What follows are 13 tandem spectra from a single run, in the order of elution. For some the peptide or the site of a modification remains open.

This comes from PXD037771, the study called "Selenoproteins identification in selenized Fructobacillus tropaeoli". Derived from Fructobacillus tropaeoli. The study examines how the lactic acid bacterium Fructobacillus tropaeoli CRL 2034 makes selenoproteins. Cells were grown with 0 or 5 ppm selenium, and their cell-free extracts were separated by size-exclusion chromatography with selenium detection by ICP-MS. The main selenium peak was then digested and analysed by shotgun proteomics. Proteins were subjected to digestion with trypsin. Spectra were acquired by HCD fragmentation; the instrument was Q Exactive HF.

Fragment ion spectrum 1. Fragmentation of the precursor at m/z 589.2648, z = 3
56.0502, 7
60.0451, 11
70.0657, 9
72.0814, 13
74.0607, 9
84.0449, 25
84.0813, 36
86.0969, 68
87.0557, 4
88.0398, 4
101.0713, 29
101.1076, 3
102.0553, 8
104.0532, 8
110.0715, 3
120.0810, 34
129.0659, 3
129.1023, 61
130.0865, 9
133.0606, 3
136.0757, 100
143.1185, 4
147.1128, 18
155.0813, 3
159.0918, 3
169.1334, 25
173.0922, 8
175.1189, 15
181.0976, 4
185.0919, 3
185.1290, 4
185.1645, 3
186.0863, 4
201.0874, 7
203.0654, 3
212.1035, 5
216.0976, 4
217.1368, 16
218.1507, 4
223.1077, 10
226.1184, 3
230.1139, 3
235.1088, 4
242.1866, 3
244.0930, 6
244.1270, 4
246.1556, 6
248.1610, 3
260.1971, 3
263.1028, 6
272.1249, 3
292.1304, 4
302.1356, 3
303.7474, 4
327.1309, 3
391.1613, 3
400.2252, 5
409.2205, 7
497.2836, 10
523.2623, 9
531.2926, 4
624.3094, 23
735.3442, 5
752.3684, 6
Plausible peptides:
1. FDQTAEASYQTNYAR as its M+1 isotope, probability 0.95
Mods: none; Backbone bonds with an ion: 8 of 14
Matched peaks:
136.0757 → immonium Y
120.0810 → immonium F
101.0713 → immonium Q
84.0449 → immonium E-H2O
624.3094 → y5
175.1189 → y1
60.0451 → immonium S
523.2623 → y4
74.0607 → immonium T
102.0553 → immonium E
409.2205 → y3
246.1556 → y2
752.3684 → y6
263.1028 → b2
735.3442 → y6-NH3
235.1088 → a2
87.0557 → immonium N
88.0398 → immonium D
391.1613 → b3
302.1356 → TAE internal
272.1249 → AEA internal

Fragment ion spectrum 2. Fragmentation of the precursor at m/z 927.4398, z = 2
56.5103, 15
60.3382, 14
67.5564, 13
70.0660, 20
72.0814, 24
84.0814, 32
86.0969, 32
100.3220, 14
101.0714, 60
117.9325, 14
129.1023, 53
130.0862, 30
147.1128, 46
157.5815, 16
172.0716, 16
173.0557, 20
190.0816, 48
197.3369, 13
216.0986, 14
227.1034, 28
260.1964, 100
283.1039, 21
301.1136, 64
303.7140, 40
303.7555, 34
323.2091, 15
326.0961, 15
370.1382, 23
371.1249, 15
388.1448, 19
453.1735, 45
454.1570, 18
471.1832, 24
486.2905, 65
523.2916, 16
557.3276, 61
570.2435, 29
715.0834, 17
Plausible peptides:
1. N[Deamidated]GQSTVSDYKTDAPELK, probability 0.90
Mods: deamidation on N1; Backbone bonds with an ion: 7 of 16
Matched peaks:
260.1964 → y2
486.2905 → y4
301.1136 → b3
557.3276 → y5
101.0714 → immonium Q
129.1023 → y1-H2O
147.1128 → y1
84.0814 → immonium K-NH3
86.0969 → immonium L/I
130.0862 → y1-NH3
227.1034 → PE internal
471.1832 → b5-H2O
72.0814 → immonium V
370.1382 → b4-H2O
283.1039 → b3-H2O
173.0557 → b2
70.0660 → immonium P
388.1448 → b4
216.0986 → QS internal

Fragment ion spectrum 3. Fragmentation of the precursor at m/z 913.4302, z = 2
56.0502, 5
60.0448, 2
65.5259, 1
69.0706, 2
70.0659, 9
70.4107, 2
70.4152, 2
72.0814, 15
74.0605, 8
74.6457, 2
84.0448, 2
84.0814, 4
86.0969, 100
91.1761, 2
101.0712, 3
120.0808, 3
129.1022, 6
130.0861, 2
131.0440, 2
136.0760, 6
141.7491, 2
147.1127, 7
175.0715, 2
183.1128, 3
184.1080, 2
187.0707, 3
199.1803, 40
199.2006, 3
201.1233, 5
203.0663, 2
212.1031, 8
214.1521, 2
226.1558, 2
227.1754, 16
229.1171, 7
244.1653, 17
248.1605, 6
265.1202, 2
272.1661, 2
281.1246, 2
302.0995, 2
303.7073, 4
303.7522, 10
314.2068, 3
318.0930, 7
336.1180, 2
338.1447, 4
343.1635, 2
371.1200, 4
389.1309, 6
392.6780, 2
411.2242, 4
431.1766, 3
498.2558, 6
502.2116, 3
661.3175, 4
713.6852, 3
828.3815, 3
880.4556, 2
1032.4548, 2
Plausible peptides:
1. ILSDDAYTADVYSYTK as its M+1 isotope, probability 0.85
2. none of these, probability 0.15
Mods: none; Backbone bonds with an ion: 7 of 15
Matched peaks:
86.0969 → immonium L/I
199.1803 → a2
227.1754 → b2
72.0814 → immonium V
74.0605 → immonium T
147.1127 → y1
318.0930 → SDD internal
129.1022 → y1-H2O
389.1309 → SDDA internal
248.1605 → y2
136.0760 → immonium Y
498.2558 → y4
201.1233 → LS internal
661.3175 → y5
84.0814 → immonium K-NH3
411.2242 → y3
183.1128 → LS-H2O internal
431.1766 → LSDD internal
314.2068 → b3
187.0707 → DA internal
130.0861 → y1-NH3
203.0663 → SD internal
265.1202 → YT internal
302.0995 → DDA internal
175.0715 → SD-CO internal
60.0448 → immonium S

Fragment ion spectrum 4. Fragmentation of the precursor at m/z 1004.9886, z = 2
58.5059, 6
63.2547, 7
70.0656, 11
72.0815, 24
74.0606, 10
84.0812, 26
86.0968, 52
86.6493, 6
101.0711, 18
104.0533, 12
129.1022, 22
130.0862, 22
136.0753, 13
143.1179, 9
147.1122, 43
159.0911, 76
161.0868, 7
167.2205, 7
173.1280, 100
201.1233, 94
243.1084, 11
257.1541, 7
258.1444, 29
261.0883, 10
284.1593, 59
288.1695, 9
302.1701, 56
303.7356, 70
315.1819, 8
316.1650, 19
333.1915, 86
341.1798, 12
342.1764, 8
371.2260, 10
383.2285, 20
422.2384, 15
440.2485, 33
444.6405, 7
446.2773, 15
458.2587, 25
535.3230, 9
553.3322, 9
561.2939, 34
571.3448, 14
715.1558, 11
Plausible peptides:
1. TVTVGIMSANKDDDDIWK as its M+1 isotope, probability 0.90
Mods: none; Backbone bonds with an ion: 8 of 17
Matched peaks:
173.1280 → a2
201.1233 → b2
333.1915 → y2
159.0911 → immonium W
284.1593 → b3-H2O
302.1701 → b3
86.0968 → immonium L/I
147.1122 → y1
561.2939 → y4
440.2485 → b5-H2O
258.1444 → TVG internal
84.0812 → immonium K-NH3
458.2587 → b5
72.0815 → immonium V
129.1022 → y1-H2O
130.0862 → y1-NH3
383.2285 → b4-H2O
316.1650 → y2-NH3
446.2773 → y3
571.3448 → b6
104.0533 → immonium M
74.0606 → a1
371.2260 → TVGI internal
553.3322 → b6-H2O
315.1819 → y2-H2O

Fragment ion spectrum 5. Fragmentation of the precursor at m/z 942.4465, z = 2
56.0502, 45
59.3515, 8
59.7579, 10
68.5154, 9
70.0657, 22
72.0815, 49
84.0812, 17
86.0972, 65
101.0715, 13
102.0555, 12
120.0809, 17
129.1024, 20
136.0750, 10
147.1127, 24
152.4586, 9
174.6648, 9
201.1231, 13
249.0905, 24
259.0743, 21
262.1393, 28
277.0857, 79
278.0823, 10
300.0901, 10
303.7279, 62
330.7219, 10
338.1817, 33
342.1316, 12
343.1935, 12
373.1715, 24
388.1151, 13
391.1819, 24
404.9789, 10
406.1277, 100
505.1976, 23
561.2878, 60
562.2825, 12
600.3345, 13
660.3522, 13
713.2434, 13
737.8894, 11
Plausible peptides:
1. M[Oxidation]EEVQNEFSLVGIEDK as its M+1 isotope, probability 0.98
Mods: oxidation on M1; Backbone bonds with an ion: 8 of 15
Matched peaks:
406.1277 → b3
277.0857 → b2
86.0972 → immonium L/I
561.2878 → y5
72.0815 → immonium V
262.1393 → y2
147.1127 → y1
373.1715 → y3-H2O
391.1819 → y3
249.0905 → a2
505.1976 → b4
259.0743 → b2-H2O
129.1024 → y1-H2O
120.0809 → immonium F
84.0812 → immonium K-NH3
388.1151 → b3-H2O
660.3522 → y6
201.1231 → SL internal
101.0715 → immonium Q
102.0555 → immonium E
342.1316 → b3-CH4SO

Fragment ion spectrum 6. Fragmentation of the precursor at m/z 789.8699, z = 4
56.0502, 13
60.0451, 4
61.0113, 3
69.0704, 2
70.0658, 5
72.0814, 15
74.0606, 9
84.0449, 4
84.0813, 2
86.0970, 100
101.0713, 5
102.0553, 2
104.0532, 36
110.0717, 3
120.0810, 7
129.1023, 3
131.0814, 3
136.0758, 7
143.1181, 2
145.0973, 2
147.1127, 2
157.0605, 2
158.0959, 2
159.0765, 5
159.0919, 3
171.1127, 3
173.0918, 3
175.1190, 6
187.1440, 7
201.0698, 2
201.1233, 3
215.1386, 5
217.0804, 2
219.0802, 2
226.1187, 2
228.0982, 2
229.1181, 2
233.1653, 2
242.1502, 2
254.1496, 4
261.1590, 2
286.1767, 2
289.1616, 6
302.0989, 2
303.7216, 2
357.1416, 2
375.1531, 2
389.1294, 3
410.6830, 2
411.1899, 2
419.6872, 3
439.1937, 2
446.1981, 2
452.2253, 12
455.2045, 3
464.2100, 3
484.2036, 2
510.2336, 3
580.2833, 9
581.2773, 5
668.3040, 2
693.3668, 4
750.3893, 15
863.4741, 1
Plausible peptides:
1. TAEHAASSTAMSSATDSADDLIGTLGLQYNR as its M+2 isotope, probability 0.90
Mods: none; Backbone bonds with an ion: 12 of 30
Matched peaks:
86.0970 → immonium L/I
104.0532 → immonium M
750.3893 → y6
452.2253 → y3
74.0606 → a1
580.2833 → y4
187.1440 → TL-CO internal
136.0758 → immonium Y
175.1190 → y1
289.1616 → y2
215.1386 → TL internal
159.0765 → AS internal
101.0713 → immonium Q
60.0451 → immonium S
693.3668 → y5
84.0449 → immonium E-H2O
173.0918 → b2
455.2045 → b10-H2O²⁺
464.2100 → b10²⁺
171.1127 → IG internal
389.1294 → DSAD internal
131.0814 → AS-CO internal
419.6872 → b9-H2O²⁺
510.2336 → b5
201.1233 → DL-CO internal
110.0717 → immonium H
143.1181 → IG-CO internal
217.0804 → TD internal
242.1502 → LQ internal
145.0973 → a2
302.0989 → ADD internal
229.1181 → DL internal
219.0802 → MS internal
375.1531 → SATD internal
668.3040 → b7
201.0698 → MS-H2O internal
439.1937 → b4
102.0553 → immonium E
863.4741 → y7

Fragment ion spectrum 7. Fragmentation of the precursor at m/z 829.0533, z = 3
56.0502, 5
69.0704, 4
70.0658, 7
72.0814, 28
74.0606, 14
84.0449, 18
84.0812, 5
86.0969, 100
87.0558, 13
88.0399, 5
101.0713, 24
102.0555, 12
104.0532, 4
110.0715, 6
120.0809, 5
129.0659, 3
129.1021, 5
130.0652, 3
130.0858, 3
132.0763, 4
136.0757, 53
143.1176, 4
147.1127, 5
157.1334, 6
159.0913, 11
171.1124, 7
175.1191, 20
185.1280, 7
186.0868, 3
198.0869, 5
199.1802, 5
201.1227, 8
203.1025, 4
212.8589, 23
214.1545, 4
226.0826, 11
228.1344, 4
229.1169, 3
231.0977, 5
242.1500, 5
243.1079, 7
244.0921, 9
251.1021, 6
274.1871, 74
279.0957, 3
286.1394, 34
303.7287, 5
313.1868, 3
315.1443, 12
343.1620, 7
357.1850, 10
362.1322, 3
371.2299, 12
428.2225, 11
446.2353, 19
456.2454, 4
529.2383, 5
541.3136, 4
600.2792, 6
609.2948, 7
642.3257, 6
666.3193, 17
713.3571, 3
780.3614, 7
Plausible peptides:
1. IGDIGWAIQDYTENQNGYGDVR as its M+1 isotope, probability 0.98
Mods: none; Backbone bonds with an ion: 11 of 21
Matched peaks:
86.0969 → immonium L/I
274.1871 → y2
136.0757 → immonium Y
286.1394 → b3
72.0814 → immonium V
101.0713 → immonium Q
175.1191 → y1
446.2353 → y4
84.0449 → immonium E-H2O
666.3193 → y6
74.0606 → immonium T
87.0558 → immonium N
315.1443 → GWA internal
102.0555 → immonium E
428.2225 → y4-H2O
159.0913 → immonium W
244.0921 → QD internal
201.1227 → DI-CO internal
171.1124 → b2
343.1620 → GDIG internal
780.3614 → y7
185.1280 → AI internal
609.2948 → y5
243.1079 → NQ internal
642.3257 → b6
157.1334 → AI-CO internal
251.1021 → DY-CO internal
231.0977 → TE internal
242.1500 → IQ internal
88.0399 → immonium D
456.2454 → b5
203.1025 → TE-CO internal
143.1176 → a2
214.1545 → IQ-CO internal
279.0957 → DY internal
713.3571 → b7
313.1868 → AIQ internal
229.1169 → DI internal

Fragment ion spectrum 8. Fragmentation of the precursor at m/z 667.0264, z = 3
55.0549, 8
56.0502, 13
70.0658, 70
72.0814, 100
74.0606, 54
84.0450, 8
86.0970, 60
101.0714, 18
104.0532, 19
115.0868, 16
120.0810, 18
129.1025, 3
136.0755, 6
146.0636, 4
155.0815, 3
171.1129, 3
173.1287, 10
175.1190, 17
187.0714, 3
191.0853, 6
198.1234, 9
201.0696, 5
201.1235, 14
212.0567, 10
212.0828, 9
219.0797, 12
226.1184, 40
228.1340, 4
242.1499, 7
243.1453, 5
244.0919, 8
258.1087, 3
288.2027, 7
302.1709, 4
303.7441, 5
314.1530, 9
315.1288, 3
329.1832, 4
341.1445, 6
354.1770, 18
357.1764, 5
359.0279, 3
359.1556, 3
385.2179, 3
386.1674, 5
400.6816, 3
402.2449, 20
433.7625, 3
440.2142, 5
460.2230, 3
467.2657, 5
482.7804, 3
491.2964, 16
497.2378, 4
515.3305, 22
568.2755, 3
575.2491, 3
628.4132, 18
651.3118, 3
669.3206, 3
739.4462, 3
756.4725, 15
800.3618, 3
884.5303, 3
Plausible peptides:
1. MSIQDAATVTPQQLINIR, probability 0.99
Mods: none; Backbone bonds with an ion: 11 of 17
Matched peaks:
72.0814 → immonium V
70.0658 → immonium P
86.0970 → immonium L/I
74.0606 → immonium T
226.1184 → PQ internal
515.3305 → y4
402.2449 → y3
104.0532 → immonium M
354.1770 → PQQ internal
101.0714 → immonium Q
628.4132 → y5
175.1190 → y1
491.2964 → y8²⁺
756.4725 → y6
201.1235 → SI internal
219.0797 → b2
173.1287 → SI-CO internal
314.1530 → b3-H2O
198.1234 → PQ-CO internal
84.0450 → immonium Q-NH3
244.0919 → QD internal
242.1499 → IQ internal
288.2027 → y2
191.0853 → a2
357.1764 → IQD internal
386.1674 → QDAA internal
201.0696 → b2-H2O
228.1340 → IN internal
302.1709 → TVT internal
329.1832 → SIQ internal
482.7804 → y8-NH3²⁺
739.4462 → y6-NH3
315.1288 → QDA internal
800.3618 → b8-H2O
385.2179 → y3-NH3
884.5303 → y7
258.1087 → DAA internal
359.1556 → DAAT internal
460.2230 → b4
187.0714 → DA internal
575.2491 → b5

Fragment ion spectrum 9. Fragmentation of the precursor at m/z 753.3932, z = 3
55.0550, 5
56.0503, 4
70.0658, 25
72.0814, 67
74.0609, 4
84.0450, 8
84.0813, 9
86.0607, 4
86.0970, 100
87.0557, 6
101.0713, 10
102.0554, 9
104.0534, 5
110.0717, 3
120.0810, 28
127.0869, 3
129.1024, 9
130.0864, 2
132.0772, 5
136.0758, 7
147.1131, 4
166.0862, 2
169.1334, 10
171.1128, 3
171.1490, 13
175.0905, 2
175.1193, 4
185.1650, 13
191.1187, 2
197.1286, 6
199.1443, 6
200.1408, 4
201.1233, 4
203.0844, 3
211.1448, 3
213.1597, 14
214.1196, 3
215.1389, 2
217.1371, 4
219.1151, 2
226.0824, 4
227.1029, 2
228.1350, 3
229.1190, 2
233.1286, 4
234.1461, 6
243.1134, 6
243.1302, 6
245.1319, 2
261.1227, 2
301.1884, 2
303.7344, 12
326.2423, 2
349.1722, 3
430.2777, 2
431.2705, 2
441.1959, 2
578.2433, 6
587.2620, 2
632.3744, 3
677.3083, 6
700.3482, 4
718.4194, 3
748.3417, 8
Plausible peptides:
1. KEEAELLELVNQLAVNDDSK as its M+1 isotope, probability 0.45
2. none of these, probability 0.55
Matched peaks:
86.0970 → immonium L/I
72.0814 → immonium V
213.1597 → LV internal
185.1650 → LV-CO internal
101.0713 → immonium Q
129.1024 → y1-H2O
102.0554 → immonium E
84.0813 → immonium K-NH3
84.0450 → immonium E-H2O
748.3417 → y7
578.2433 → y5
677.3083 → y6
234.1461 → y2
87.0557 → immonium N
147.1131 → y1
700.3482 → b6
74.0609 → y1²⁺
214.1196 → VN internal
349.1722 → y3
171.1128 → AV internal
166.0862 → y3-H2O²⁺
175.0905 → y3²⁺
587.2620 → b5
441.1959 → b4-NH3
130.0864 → y1-NH3

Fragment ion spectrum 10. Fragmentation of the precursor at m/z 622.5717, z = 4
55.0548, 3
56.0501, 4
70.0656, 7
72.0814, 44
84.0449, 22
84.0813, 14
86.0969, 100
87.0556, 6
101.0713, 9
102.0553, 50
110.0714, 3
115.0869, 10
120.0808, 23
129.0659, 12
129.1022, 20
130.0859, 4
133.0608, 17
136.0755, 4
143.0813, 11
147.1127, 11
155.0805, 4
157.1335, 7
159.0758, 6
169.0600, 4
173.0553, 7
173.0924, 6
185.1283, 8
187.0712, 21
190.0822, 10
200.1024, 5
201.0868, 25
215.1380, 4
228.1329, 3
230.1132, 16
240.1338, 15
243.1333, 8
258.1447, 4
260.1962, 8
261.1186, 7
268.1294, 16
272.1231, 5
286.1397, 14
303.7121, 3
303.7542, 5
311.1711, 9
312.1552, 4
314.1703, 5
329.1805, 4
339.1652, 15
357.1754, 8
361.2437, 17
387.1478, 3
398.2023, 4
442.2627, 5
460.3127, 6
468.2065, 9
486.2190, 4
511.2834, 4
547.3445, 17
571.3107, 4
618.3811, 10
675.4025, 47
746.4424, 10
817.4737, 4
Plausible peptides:
1. EGVAEADANELKEALEAAGASVTLK as its M+1 isotope, probability 0.98
Mods: none; Backbone bonds with an ion: 13 of 24
Matched peaks:
86.0969 → immonium L/I
102.0553 → a1
675.4025 → y7
72.0814 → immonium V
201.0868 → AE internal
84.0449 → immonium E-H2O
187.0712 → b2
129.1022 → y1-H2O
361.2437 → y3
547.3445 → y5
268.1294 → b3-H2O
339.1652 → b4-H2O
286.1397 → b3
84.0813 → immonium K-NH3
129.0659 → AG internal
143.0813 → AA internal
147.1127 → y1
618.3811 → y6
115.0869 → AA-CO internal
746.4424 → y8
468.2065 → b5-H2O
101.0713 → AG-CO internal
260.1962 → y2
185.1283 → AL internal
243.1333 → EL internal
357.1754 → b4
157.1335 → AL-CO internal
159.0758 → a2
87.0556 → immonium N
173.0924 → AE-CO internal
460.3127 → y4
272.1231 → AEA internal
200.1024 → AAG internal
442.2627 → LKEA internal
314.1703 → EAL internal
169.0600 → b2-H2O
215.1380 → TL internal
329.1805 → a4
486.2190 → b5
130.0859 → y1-NH3
817.4737 → y9
258.1447 → a3
228.1329 → GVA internal
387.1478 → AEAD internal

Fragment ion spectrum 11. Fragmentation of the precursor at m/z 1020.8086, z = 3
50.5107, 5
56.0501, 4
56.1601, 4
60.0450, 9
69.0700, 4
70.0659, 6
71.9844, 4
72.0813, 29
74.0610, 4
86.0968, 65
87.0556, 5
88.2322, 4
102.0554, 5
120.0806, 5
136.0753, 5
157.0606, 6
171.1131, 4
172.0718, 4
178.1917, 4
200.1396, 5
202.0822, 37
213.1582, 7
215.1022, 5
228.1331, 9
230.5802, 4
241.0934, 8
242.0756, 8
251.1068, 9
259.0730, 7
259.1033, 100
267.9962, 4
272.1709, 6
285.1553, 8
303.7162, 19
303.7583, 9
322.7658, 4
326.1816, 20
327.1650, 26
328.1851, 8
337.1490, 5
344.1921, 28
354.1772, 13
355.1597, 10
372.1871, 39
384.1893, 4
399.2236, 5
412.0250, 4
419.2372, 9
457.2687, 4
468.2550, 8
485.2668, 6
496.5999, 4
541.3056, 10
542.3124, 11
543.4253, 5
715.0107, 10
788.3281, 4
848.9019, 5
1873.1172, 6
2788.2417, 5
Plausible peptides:
1. SNGLIDVLTDTDFFDHKDEFMAEFPR as its M+1 isotope, probability 0.60
2. none of these, probability 0.40
Matched peaks:
259.1033 → b3
86.0968 → immonium L/I
372.1871 → b4
202.0822 → b2
72.0813 → immonium V
344.1921 → a4
354.1772 → b4-H2O
355.1597 → b4-NH3
419.2372 → y3
60.0450 → a1
328.1851 → IDV internal
285.1553 → NGL internal
242.0756 → b3-NH3
241.0934 → b3-H2O
213.1582 → VL internal
272.1709 → y2
70.0659 → immonium P
485.2668 → b5
215.1022 → DV internal
87.0556 → immonium N
120.0806 → immonium F
399.2236 → GLID internal
102.0554 → immonium E
2788.2417 → b24
172.0718 → NG internal
171.1131 → GL internal
74.0610 → immonium T

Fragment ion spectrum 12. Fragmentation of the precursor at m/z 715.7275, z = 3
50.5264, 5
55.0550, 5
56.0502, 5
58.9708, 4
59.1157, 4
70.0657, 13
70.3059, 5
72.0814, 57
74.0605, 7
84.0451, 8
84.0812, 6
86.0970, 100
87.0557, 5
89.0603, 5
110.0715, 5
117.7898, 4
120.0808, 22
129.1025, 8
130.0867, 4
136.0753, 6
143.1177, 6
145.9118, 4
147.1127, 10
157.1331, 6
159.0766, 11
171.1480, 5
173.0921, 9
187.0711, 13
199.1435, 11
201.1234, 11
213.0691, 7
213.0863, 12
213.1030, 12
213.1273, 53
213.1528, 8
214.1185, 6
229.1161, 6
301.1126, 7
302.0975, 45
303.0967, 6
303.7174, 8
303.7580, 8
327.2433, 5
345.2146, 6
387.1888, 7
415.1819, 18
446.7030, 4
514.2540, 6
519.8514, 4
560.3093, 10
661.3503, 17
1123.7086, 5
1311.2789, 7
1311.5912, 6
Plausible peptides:
1. DADIVVVGVGIANFITGDQIK as its M+1 isotope, probability 0.90
Mods: none; Backbone bonds with an ion: 6 of 20
Matched peaks:
86.0970 → immonium L/I
72.0814 → immonium V
302.0975 → b3
120.0808 → immonium F
415.1819 → b4
661.3503 → y6
187.0711 → b2
199.1435 → VV internal
201.1234 → DI-CO internal
159.0766 → a2
147.1127 → y1
129.1025 → y1-H2O
84.0451 → immonium Q-NH3
74.0605 → y1²⁺
387.1888 → a4
301.1126 → GDQ internal
229.1161 → DI internal
514.2540 → b5
84.0812 → immonium K-NH3
214.1185 → GVG internal
87.0557 → immonium N
171.1480 → VV-CO internal
130.0867 → y1-NH3

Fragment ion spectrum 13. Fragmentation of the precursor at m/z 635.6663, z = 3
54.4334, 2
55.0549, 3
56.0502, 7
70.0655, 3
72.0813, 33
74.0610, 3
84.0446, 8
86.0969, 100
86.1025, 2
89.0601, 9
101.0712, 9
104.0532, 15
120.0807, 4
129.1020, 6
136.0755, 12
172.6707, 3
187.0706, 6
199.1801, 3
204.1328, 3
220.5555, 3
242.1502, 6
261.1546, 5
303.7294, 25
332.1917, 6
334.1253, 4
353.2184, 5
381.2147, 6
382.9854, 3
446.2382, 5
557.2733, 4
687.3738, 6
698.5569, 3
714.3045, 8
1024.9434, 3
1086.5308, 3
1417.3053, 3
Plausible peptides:
1. EGIVMMALLQMLQNAGGK as its M+1 isotope, probability 0.90
Mods: none; Backbone bonds with an ion: 7 of 17
Matched peaks:
86.0969 → immonium L/I
72.0813 → immonium V
104.0532 → immonium M
101.0712 → immonium Q
84.0446 → immonium E-H2O
381.2147 → b4-H2O
242.1502 → LQ internal
687.3738 → y7
129.1020 → y1-H2O
332.1917 → y4
187.0706 → b2
446.2382 → y5
261.1546 → y3
557.2733 → y6-NH3
334.1253 → MMA internal
74.0610 → y1²⁺
204.1328 → y2